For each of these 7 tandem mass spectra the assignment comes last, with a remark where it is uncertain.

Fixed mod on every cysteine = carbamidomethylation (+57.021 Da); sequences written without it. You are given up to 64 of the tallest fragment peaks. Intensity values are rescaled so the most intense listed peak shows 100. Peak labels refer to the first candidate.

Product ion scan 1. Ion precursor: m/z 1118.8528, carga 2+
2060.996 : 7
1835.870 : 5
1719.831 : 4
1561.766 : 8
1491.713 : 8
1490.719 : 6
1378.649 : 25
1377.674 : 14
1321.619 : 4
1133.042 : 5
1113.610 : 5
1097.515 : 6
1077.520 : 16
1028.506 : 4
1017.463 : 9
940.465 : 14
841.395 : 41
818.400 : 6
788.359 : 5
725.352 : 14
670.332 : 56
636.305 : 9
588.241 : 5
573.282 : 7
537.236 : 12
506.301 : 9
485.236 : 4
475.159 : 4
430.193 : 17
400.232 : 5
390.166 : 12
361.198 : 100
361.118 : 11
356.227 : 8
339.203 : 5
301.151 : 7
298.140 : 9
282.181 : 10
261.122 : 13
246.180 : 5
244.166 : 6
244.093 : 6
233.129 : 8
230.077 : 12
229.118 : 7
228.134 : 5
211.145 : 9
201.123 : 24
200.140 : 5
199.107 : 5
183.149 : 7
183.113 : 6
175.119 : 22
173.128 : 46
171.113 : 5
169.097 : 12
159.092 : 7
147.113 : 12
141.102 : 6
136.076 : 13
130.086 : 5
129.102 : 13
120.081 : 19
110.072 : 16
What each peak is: none made
Call: none found

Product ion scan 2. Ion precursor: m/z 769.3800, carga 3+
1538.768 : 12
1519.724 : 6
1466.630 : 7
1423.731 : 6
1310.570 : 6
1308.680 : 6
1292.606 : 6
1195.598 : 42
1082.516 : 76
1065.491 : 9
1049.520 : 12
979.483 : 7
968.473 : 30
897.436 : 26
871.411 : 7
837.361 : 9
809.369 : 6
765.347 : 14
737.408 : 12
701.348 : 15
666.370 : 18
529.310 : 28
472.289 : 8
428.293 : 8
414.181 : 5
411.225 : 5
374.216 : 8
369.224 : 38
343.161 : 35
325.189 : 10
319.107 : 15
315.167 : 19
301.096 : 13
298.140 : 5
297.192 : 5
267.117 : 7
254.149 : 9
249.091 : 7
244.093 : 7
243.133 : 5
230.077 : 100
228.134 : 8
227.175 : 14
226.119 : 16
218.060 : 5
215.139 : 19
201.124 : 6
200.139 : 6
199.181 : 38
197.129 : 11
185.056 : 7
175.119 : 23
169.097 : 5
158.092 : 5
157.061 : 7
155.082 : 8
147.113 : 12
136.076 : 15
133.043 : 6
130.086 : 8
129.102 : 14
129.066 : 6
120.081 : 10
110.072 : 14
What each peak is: none made
Call: unidentified

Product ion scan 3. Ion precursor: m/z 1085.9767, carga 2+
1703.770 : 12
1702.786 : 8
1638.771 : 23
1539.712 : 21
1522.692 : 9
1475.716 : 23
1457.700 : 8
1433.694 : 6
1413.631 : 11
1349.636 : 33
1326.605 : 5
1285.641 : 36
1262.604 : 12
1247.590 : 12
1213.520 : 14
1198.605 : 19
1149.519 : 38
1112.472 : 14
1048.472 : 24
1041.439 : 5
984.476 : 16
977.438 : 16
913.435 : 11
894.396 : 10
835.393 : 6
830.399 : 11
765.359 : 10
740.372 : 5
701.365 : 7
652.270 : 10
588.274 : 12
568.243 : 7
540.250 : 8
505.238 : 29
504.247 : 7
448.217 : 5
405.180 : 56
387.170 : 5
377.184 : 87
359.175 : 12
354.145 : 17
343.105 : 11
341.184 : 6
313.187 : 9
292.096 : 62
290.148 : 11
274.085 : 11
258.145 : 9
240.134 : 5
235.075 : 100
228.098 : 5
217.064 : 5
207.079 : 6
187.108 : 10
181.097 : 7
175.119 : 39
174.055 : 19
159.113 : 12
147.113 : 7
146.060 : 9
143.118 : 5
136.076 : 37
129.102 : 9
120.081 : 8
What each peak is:
- 175.119: y1 +R
- 290.148: y2 +D
- 405.180: y3 +D
- 568.243: y4 +Y
- 120.081: immonium F
- 136.076: immonium Y
Call: [-17.0265]-QTGGQFVDRQTPSSMYDDR
Certainty: long shot

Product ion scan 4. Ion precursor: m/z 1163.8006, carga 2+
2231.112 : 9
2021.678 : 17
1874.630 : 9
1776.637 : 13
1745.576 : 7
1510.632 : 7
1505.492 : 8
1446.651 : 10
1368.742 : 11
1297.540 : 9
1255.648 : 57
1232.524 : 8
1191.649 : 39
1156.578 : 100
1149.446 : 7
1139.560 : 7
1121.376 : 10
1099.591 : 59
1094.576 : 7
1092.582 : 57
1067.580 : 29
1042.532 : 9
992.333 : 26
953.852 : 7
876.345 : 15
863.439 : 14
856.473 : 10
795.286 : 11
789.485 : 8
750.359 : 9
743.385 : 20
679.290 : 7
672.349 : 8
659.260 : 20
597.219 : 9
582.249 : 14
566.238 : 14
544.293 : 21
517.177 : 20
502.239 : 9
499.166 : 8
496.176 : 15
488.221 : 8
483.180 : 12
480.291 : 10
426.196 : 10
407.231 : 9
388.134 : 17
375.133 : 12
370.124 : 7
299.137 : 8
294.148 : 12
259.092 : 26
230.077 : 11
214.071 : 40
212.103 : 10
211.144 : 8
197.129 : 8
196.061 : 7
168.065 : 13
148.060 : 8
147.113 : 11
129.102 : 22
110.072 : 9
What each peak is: none made
Call: no reliable match

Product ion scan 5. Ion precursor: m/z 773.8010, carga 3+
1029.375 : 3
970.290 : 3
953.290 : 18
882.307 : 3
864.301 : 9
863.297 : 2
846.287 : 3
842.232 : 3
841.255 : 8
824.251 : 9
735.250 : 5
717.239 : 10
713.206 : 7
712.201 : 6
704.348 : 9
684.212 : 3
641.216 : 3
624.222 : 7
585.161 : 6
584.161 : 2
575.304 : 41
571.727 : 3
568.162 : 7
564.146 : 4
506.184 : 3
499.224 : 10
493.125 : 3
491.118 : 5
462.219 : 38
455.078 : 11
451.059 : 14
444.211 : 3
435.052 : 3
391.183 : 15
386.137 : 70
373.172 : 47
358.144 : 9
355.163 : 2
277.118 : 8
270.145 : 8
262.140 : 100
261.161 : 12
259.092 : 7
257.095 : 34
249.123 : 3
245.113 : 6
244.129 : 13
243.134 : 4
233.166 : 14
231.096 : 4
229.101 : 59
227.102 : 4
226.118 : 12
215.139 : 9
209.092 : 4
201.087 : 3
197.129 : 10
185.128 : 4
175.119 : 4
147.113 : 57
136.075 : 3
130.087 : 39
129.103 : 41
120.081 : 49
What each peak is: none made
Call: unassigned

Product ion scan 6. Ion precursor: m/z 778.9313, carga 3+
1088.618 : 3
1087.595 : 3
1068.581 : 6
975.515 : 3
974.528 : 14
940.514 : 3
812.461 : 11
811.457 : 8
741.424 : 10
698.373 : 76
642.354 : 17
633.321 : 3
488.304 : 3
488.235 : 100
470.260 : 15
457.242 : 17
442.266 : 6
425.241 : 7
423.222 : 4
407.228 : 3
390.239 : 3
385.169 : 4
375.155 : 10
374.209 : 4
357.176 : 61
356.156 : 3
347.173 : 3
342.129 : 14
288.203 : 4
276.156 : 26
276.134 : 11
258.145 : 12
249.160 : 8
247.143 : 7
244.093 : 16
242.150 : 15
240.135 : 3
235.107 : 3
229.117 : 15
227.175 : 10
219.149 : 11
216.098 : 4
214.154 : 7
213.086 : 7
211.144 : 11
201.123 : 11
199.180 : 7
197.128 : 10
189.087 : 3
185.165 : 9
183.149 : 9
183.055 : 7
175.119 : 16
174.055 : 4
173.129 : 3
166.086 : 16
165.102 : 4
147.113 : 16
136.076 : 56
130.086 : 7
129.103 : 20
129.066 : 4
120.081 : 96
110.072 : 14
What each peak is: none made
Call: unassigned

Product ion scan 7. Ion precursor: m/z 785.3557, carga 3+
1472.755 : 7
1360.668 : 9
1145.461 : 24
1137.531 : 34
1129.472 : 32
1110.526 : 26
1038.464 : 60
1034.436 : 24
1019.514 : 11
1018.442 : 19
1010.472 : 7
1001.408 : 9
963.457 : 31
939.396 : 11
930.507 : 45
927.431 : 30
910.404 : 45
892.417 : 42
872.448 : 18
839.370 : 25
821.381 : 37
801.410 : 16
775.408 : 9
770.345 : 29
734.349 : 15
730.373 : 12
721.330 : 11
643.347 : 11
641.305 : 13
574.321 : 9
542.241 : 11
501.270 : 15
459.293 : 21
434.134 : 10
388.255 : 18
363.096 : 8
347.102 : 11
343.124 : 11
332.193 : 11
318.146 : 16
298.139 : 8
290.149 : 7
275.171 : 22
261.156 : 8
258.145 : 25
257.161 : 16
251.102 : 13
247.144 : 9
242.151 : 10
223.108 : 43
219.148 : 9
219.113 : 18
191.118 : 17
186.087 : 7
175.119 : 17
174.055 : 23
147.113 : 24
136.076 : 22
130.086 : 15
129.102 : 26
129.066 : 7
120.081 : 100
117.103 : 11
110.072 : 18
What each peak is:
- 147.113: y1 +K
- 275.171: y2 +Q
- 332.193: y3 +G
- 574.321: y5 +EL
- 129.102: y1-H2O
- 130.086: y1-NH3
- 257.161: y2-H2O
- 258.145: y2-NH3
- 136.076: immonium Y
Call: AAEGDGWEVGCEVKYEELGQK
Certainty: very likely
Modified residues: only the fixed ones

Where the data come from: Organisms in this study: Spodoptera frugiperda and Trichoplusia ni. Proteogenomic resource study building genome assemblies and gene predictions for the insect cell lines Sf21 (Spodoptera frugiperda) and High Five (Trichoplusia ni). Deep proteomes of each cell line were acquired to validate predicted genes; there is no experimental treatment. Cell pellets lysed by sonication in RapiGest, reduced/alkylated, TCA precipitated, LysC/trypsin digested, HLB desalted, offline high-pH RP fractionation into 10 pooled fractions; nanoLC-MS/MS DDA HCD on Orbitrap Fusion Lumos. The protein sample was treated with trypsin for digestion. The software merged each recognised isotope cluster into one peak at charge 1.